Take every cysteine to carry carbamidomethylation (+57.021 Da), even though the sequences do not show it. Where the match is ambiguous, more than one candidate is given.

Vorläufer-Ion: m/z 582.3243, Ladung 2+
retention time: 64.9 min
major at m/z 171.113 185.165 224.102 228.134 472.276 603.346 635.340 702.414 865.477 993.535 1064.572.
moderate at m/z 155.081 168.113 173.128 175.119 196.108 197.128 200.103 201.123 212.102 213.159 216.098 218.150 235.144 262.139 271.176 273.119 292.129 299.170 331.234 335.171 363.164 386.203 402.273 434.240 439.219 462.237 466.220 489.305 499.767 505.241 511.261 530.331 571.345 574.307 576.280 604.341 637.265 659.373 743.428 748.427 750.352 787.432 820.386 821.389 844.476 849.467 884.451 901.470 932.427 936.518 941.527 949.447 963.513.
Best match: VAGAYVNSALAK, 99%
Modified residues: none
Calculated mass: 1162.6346 Da
Matched intensity: 56%
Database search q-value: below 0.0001
Species: Aquifex aeolicus
Measured neutral mass: 1162.634 Da
Stretches of unproven order: A11-K12
Peak annotations:
- 218.150: y2+ +AK
- 331.234: y3+ +L
- 402.273: y4+ +A
- 489.305: y5+ +S
- 603.346: y6+ +N
- 702.414: y7+ +V
- 865.477: y8+ +Y
- 936.518: y9+ +A
- 993.535: y10+ +G
- 1064.572: y11+ +A
- 171.113: b2+ +VA
- 228.134: b3+ +G
- 299.170: b4+ +A
- 462.237: b5+ +Y
- 201.123: y2-NH3+
- 472.276: y5-NH3+
- 271.176: a4+
- 434.240: a5+
- 200.103: AGA internal
- 273.119: NSA internal
- 292.129: GAY internal
- 363.164: AGAY internal
- 386.203: NSAL internal

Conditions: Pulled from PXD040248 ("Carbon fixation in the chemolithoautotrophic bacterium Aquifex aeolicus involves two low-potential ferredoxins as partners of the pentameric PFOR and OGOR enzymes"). This one is from Aquifex aeolicus. Sample conditions: strain: VF5; material: cells; medium: SME mineral medium with thiosulfate under H2/CO2; time: late exponential phase; extract: total protein extract (5% SDS), S-Trap digestion. Peptides were produced with trypsin as the protease. Instrument: Q Exactive, HCD.